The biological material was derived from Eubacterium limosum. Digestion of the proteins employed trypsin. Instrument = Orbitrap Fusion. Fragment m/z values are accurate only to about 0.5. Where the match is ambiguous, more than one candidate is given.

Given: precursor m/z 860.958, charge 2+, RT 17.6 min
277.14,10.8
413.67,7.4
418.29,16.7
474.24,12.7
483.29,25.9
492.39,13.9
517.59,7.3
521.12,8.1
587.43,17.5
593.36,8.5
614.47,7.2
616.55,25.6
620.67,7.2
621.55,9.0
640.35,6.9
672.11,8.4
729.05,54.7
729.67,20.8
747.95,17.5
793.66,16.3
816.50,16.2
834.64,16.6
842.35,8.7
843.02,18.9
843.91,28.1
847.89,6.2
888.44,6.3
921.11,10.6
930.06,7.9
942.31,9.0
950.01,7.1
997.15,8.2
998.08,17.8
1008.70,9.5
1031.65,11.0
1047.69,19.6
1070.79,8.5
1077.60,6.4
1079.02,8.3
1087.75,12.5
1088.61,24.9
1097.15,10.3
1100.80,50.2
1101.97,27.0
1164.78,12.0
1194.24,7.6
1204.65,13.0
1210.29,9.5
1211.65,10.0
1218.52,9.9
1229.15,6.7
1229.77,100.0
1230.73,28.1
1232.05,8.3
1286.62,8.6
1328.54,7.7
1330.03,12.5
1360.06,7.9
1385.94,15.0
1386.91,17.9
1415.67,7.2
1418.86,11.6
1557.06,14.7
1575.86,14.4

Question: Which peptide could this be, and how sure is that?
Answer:
1. TYAGVEGNLTVVVEAAK | 0.99

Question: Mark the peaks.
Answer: y12 = 1229.77 | y15²⁺ = 729.05 | y11 = 1100.80 | y12 isotope = 1230.73 | y11 isotope = 1101.97 | y6 = 616.55 | b11-NH3 = 1088.61 | y4 = 418.29 | y8 = 816.50 | y14 = 1385.94 | b5 = 492.39 | b12 = 1204.65 | b5-H2O = 474.24 | b11-H2O = 1087.75 | b6 = 621.55 | a6 = 593.36 | y5 = 517.59 | b14-NH3 = 1415.67 | a11 = 1077.60 | b9-NH3 = 888.44

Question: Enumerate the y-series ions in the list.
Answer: y4, y5, y6, y8, y11, y12, y14 and y15.

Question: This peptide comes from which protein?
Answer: Large ribosomal subunit protein bL9 (rplI, A0AAC9QS73), residues 133 to 149.